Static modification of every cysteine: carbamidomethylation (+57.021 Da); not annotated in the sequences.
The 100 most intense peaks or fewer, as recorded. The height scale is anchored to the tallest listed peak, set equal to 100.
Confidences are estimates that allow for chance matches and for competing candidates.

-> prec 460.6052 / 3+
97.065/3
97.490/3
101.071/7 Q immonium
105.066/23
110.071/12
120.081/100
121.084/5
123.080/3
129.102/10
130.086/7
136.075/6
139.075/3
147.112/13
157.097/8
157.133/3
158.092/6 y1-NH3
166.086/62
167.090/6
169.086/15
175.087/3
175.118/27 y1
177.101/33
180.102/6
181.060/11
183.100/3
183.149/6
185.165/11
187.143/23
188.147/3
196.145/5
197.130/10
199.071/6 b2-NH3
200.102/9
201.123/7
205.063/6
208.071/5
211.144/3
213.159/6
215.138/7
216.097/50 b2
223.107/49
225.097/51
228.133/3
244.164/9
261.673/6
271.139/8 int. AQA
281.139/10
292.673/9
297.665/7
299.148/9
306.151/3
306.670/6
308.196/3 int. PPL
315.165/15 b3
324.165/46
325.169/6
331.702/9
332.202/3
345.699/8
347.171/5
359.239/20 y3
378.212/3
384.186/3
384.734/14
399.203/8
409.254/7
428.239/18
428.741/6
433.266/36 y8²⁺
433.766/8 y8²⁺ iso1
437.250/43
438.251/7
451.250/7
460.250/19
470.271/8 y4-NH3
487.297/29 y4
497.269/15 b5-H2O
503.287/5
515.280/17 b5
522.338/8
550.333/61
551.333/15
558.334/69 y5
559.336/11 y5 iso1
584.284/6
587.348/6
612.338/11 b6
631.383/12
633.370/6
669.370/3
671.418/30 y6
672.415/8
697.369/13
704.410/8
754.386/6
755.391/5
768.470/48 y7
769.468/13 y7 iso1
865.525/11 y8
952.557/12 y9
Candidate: SQVISPPLAQAIR
Match confidence: very high, 99%
Modifications: none | Monoisotopic mass: 1378.7932 Da | Bond coverage: 10 of 12 | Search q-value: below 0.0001 | Residues the ladder does not order: S1-Q2, A11-I12

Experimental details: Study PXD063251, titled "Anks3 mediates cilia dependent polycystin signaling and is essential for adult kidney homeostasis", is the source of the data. The sample under study is from Mus musculus. Sample conditions: strain: Pkd1 flox/flox; Pax8rtTA; TetOCre; material: primary kidney cell culture; extract: anti-Anks3 immunoprecipitate, 75 kDa gel band. Digestion: trypsin. What were the spectra measured on? Q Exactive Plus.